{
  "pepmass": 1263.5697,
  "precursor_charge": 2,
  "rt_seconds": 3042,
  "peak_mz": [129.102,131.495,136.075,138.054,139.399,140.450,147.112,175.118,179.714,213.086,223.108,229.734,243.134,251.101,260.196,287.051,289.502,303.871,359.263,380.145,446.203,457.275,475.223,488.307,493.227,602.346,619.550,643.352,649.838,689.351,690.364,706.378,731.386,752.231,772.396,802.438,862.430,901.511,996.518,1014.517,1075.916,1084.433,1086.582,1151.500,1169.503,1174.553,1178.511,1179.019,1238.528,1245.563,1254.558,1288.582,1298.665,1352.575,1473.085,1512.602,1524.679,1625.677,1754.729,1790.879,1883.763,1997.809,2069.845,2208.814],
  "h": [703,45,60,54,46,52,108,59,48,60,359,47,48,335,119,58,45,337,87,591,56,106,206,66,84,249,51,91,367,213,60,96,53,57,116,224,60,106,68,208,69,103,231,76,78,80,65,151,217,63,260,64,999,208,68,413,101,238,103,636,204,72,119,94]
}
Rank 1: GLKGTWEELC[+57.0215]NSC[+57.0215]EMENEVLK
Confidence: 99%
Other possibilities: n/a
PTMs: carbamidomethylation on C10 and carbamidomethylation on C13; Monoisotopic mass: 2525.1236 Da; Precursor error: +0.5 ppm; Matched intensity: 43%; Source protein: Fatty acid CoA ligase Acsl3 (ACSL3, O95573); Protein positions: 640-660; Measured neutral mass: 2525.125 Da; Order not shown by the fragments: G1-L2, K3-T5, C13-E14
Marked peaks: 129.102 (y(1)-H2O+) | 147.112 (y(1)+) | 260.196 (y(2)+) | 359.263 (y(3)+) | 457.275 (b(5)+) | 488.307 (y(4)+) | 602.346 (y(5)+) | 643.352 (b(6)+) | 731.386 (y(6)+) | 772.396 (b(7)+) | 862.430 (y(7)+) | 996.518 (b(9)-H2O+) | 1014.517 (b(9)+) | 1075.916 (b(18)-NH3++) | 1084.433 (b(18)++) | 1151.500 (y(9)+) | 1169.503 (y(19)-H2O++) | 1174.553 (b(10)+) | 1178.511 (y(19)++) | 1179.019 (y(19)++ 13C) | 1238.528 (y(10)+) | 1254.558 (prec-H2O++) | 1288.582 (b(11)+) | 1352.575 (y(11)+) | 1512.602 (y(12)+) | 1625.677 (y(13)+) | 1754.729 (y(14)+) | 1883.763 (y(15)+) | 2069.845 (y(16)+)

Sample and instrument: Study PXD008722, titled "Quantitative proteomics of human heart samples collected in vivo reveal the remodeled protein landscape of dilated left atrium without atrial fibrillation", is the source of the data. Species of origin: Homo sapiens. Conditions of this sample: material: right atrium biopsy; clinical group: mitral valve regurgitation; fraction: 8. Digestion enzyme: trypsin. Fragmentation was carried out by HCD, with Q Exactive as the instrument.